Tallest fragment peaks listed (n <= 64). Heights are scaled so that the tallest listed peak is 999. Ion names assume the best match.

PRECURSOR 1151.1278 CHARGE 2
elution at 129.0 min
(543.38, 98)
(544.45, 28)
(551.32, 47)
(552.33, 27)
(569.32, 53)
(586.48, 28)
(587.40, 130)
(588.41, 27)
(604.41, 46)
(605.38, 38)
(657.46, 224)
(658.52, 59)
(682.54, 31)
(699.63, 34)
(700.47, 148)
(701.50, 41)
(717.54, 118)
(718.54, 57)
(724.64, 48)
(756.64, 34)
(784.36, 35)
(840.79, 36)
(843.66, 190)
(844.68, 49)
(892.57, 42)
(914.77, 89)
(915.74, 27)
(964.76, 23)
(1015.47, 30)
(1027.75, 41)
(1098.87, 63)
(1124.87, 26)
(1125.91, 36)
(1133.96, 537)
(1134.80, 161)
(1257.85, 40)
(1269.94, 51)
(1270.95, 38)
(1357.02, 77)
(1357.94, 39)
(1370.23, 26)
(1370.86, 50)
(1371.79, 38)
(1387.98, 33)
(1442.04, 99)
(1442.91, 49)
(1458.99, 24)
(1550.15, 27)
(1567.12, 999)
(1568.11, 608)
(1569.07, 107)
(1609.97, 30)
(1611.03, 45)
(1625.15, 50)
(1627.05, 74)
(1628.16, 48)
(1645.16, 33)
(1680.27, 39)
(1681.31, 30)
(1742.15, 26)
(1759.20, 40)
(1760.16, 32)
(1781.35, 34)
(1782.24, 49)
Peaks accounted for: 543.38 -> y5 | 544.45 -> y5 13C | 604.41 -> b5-H2O | 657.46 -> y6 | 658.52 -> y6 13C | 717.54 -> b6-H2O | 756.64 -> y7 | 840.79 -> y16^2+ | 843.66 -> y8 | 844.68 -> y8 13C | 914.77 -> y9 | 915.74 -> y9 13C | 964.76 -> y18^2+ | 1027.75 -> y10 | 1257.85 -> b11-NH3 | 1269.94 -> y12 | 1270.95 -> y12 13C | 1357.02 -> y13 | 1357.94 -> y13 13C | 1370.86 -> b12-NH3 | 1371.79 -> b12-NH3 13C | 1387.98 -> b12 | 1442.04 -> b13-NH3 | 1442.91 -> b13-NH3 13C | 1458.99 -> b13 | 1550.15 -> y15-NH3 | 1567.12 -> y15 | 1568.11 -> y15 13C | 1627.05 -> b15-H2O | 1645.16 -> b15 | 1680.27 -> y16 | 1681.31 -> y16 13C | 1742.15 -> b16-NH3 | 1759.20 -> b16 | 1760.16 -> b16 13C | 1781.35 -> y17
ID: [Carbamidomethyl]-QSTFTLPLSNQLASVNPSLVK
Est. probability: 50%
Other candidates: none in contention

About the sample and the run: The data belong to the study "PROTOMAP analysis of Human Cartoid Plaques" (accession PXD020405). Species of origin: Homo sapiens. The sample was digested using trypsin. The method of fragmentation was CID. The fragment scans are low resolution (about ±0.5 m/z).